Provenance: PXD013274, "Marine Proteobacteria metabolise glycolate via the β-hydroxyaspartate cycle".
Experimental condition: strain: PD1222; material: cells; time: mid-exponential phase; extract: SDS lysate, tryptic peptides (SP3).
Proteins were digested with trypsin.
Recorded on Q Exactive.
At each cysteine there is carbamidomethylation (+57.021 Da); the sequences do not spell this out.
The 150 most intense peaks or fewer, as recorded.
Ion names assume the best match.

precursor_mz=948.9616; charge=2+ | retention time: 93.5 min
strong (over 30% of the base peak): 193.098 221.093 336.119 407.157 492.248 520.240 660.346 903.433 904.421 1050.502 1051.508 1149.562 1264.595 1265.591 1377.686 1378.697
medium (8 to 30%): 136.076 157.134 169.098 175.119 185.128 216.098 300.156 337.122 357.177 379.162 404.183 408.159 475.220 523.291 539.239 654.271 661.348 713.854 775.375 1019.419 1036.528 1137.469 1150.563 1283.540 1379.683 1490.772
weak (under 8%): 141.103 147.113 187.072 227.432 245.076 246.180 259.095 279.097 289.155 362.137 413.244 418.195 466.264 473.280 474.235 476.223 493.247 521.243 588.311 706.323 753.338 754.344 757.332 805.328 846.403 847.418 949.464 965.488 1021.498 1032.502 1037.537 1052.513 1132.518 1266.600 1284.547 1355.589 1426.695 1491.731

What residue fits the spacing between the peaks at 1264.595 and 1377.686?
The residue mass of leucine or isoleucine (L/I) is 113.084, which matches the gap of 113.091.

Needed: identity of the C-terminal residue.
Lysine (K).

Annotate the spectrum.
147.113 -> y1; 246.180 -> y2; 466.264 -> y4; 523.291 -> y5; 660.346 -> y6; 775.375 -> y7; 846.403 -> y8; 903.433 -> y9; 1050.502 -> y10; 1149.562 -> y11; 1264.595 -> y12; 1377.686 -> y13; 1490.772 -> y14; 221.093 -> b2; 336.119 -> b3; 407.157 -> b4; 520.240 -> b5; 847.418 -> b8; 1032.502 -> y10-H2O; 193.098 -> a2; 379.162 -> a4; 492.248 -> a5; 157.134 -> int AL-CO; 185.128 -> int AL; 187.072 -> int DA; 279.097 -> int YD; 300.156 -> int DAL; 136.076 -> Y immonium; 337.122 -> b3 13C; 408.159 -> b4 13C; 493.247 -> a5 13C; 521.243 -> b5 13C; 661.348 -> y6 13C; 1051.508 -> y10 13C; 1052.513 -> y10 13C2; 1150.563 -> y11 13C; 1265.591 -> y12 13C; 1266.600 -> y12 13C2; 1378.697 -> y13 13C

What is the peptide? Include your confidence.
GYDALIDVFGADHGGYVK
ID confidence: 99%